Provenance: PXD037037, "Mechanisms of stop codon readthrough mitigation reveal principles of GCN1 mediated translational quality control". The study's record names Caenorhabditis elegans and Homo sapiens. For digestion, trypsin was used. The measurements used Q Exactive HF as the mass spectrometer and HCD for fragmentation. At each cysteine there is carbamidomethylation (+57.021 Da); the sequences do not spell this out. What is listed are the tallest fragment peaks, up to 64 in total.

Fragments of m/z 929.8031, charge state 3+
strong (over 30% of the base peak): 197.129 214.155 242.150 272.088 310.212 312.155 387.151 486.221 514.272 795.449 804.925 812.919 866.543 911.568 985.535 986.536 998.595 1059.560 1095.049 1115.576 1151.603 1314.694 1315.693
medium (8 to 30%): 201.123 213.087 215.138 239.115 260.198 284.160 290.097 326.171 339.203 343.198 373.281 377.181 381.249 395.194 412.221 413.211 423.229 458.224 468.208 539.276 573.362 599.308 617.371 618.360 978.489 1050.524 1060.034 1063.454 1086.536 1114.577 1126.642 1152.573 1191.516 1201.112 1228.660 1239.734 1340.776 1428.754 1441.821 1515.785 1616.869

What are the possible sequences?
SSDPVIAYCSEHTTIQSPLQAELLK
Probability correct: 99%

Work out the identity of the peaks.
y2 (260.198); y3 (373.281); y5 (573.362); y8 (911.568); y9 (998.595); y10 (1126.642); y11 (1239.734); y12 (1340.776); y13 (1441.821); y19++ (1095.049); y20++ (1151.603); y21++ (1201.112); b3 (290.097); b4 (387.151); b5 (486.221); b6 (599.308); y18-H2O++ (1050.524); y19-NH3++ (1086.536); b3-H2O (272.088); b5-H2O (468.208); b11-H2O (1191.516); a5 (458.224); int(PVI) (310.212); int(DPV) (312.155); int(PLQ) (339.203); int(PVIA) (381.249)
Likely co-fragmented peptide: QITSISIEPGVDIEVTR (2+, m/z 929.01): b2 (242.150); b3 (343.198); y9 (985.535); y10 (1114.577); y12 (1314.694)